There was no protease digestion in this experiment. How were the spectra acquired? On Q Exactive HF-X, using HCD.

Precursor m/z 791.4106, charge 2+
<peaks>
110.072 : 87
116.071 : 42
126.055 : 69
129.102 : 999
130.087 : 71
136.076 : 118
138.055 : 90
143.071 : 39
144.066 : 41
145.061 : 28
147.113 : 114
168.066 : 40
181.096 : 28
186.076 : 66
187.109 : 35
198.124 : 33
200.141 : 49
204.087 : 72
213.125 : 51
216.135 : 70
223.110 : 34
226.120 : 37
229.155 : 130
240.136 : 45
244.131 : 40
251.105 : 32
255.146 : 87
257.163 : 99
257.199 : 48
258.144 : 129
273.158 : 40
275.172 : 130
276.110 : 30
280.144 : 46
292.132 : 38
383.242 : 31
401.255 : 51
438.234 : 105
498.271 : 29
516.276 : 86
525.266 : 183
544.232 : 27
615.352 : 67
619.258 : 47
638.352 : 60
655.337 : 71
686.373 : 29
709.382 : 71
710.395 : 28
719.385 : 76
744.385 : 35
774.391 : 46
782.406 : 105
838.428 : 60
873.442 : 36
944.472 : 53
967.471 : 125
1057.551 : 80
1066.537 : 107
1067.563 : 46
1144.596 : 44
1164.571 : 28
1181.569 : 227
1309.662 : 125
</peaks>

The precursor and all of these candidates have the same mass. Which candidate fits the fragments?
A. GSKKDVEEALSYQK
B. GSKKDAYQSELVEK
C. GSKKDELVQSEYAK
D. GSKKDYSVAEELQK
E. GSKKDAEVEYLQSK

Selected: A, GSKKDVEEALSYQK.

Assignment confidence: 0.99
Assigned peaks: 129.102 y1-H2O, 1181.569 y10, 525.266 y4, 275.172 y2, 258.144 y2-NH3, 1309.662 y11, 967.471 y8, 136.076 Y immonium, 147.113 y1, 1066.537 y9, 438.234 y3, 782.406 prec-H2O^2, 257.163 y2-H2O, 255.146 b3-H2O, 516.276 b5, 1057.551 b10, 719.385 y12^2, 709.382 y6, 130.087 y1-NH3, 655.337 y11^2, 216.135 int(SK), 615.352 b6, 838.428 y7, 638.352 y5, 944.472 b9, 401.255 b4, 257.199 int(KK), 1144.596 b11, 273.158 b3, 244.131 int(KD), 292.132 int(YQ), 873.442 b8, 744.385 b7, 223.110 int(SY-CO), 198.124 int(SK-H2O), 251.105 int(SY), 383.242 b4-H2O, 498.271 b5-H2O, 145.061 b2